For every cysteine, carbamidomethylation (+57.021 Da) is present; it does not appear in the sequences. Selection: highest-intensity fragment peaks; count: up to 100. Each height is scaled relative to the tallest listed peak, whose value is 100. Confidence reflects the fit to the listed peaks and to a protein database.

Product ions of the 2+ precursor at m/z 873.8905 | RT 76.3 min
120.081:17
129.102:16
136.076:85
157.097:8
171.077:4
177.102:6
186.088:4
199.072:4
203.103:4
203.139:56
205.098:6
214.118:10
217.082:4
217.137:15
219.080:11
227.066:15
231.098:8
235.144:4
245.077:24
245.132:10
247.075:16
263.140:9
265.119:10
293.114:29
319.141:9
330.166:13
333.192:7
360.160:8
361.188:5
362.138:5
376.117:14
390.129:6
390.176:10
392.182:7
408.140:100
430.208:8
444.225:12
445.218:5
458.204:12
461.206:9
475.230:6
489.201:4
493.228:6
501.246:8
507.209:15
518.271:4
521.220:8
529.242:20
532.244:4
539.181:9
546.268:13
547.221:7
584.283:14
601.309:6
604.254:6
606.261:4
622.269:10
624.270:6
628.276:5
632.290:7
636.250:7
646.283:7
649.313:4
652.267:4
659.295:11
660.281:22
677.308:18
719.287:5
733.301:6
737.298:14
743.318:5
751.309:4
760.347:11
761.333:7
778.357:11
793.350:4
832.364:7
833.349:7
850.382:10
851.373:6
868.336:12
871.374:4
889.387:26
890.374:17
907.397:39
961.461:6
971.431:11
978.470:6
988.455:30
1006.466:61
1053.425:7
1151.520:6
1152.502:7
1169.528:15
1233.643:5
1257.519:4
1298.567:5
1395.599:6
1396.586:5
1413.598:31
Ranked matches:
  GVGFNAMTEVYEDMIA: 99%
Elemental formula: C76H115N17O26S2 | Intensity explained: 80% | Cleavages seen: 13 of 15 | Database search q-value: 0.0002 | Source protein: Chaperonin GroEL (groL, A0A857DKG4) | Protein's organism: Dehalobacter restrictus | Stretches of unproven order: G1-V2, I15-A16
Marked peaks:
- 120.08: F immonium
- 129.10: a2+
- 136.08: Y immonium
- 157.10: b2+
- 177.10: internal GF-CO
- 186.09: internal NA
- 203.10: internal TE-CO
- 203.14: y2+
- 205.10: internal GF
- 214.12: b3+
- 217.08: internal ED-CO
- 217.14: internal MI-CO
- 219.08: internal DM-CO
- 227.07: internal ED-H2O
- 231.10: internal TE
- 235.14: internal VY-CO
- 245.08: internal ED
- 245.13: internal MI
- 247.08: internal DM
- 263.14: internal VY
- 265.12: internal YE-CO
- 293.11: internal YE
- 319.14: internal GFN
- 330.17: internal TEV
- 333.19: a4+
- 360.16: internal DMI
- 361.19: b4+
- 362.14: internal MTE
- 376.12: internal EDM
- 390.13: internal YED-H2O
- 390.18: internal GFNA
- 392.18: internal EVY
- 408.14: internal YED
- 458.20: b5-NH3+
- 461.21: internal MTEV
- 475.23: b5+
- 489.20: internal EDMI
- 493.23: internal TEVY
- 507.21: internal VYED
- 518.27: a6+
- 521.22: internal EVYE
- 529.24: b6-NH3+
- 539.18: internal YEDM
- 546.27: b6+
- 649.31: a7+
- 659.30: b7-H2O+
- 660.28: b7-NH3+
- 677.31: b7+
- 760.35: b8-H2O+
- 761.33: b8-NH3+
- 778.36: b8+
- 889.39: b9-H2O+
- 890.37: b9-NH3+
- 907.40: b9+
- 978.47: a10+
- 988.46: b10-H2O+
- 1006.47: b10+
- 1151.52: b11-H2O+
- 1152.50: b11-NH3+
- 1169.53: b11+
- 1298.57: b12+
- 1395.60: b13-H2O+
- 1413.60: b13+

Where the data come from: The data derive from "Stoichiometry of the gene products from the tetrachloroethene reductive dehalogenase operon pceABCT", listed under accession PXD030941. This one is from Dehalobacter restrictus. The proteins underwent trypsin digestion. The fragmentation method was HCD, and the measurements were made on Orbitrap Exploris 480.